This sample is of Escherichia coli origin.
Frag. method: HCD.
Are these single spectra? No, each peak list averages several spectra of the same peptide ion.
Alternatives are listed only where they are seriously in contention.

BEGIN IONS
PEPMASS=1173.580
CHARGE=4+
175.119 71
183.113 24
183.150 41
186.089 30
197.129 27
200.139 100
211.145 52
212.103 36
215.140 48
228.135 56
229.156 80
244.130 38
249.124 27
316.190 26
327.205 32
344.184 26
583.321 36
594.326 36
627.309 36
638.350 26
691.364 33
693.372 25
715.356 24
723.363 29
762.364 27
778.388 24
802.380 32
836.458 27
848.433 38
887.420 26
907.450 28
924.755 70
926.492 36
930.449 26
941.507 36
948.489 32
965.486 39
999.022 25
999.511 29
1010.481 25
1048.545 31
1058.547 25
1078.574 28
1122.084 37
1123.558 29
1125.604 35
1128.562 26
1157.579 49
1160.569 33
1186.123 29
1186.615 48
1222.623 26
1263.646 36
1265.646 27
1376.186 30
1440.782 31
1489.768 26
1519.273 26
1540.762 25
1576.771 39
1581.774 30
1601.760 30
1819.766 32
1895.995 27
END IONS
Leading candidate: LRDTQN[Deamidated]SDN[Deamidated]IESLDVAGLFVAIGHSPN[Deamidated]TAIFEGQLELENGYIK
Est. probability: 60%
Not ruled out: something unlisted - 40%
Marked peaks: 1576.771 -> b30++, 965.486 -> y8, 1122.084 -> b21-H2O++, 1263.646 -> y11, 594.326 -> y5, 802.380 -> b14++, 948.489 -> y8-NH3, 723.363 -> y6, 1078.574 -> y9, 836.458 -> y7, 887.420 -> b16++, 1010.481 -> y18-NH3++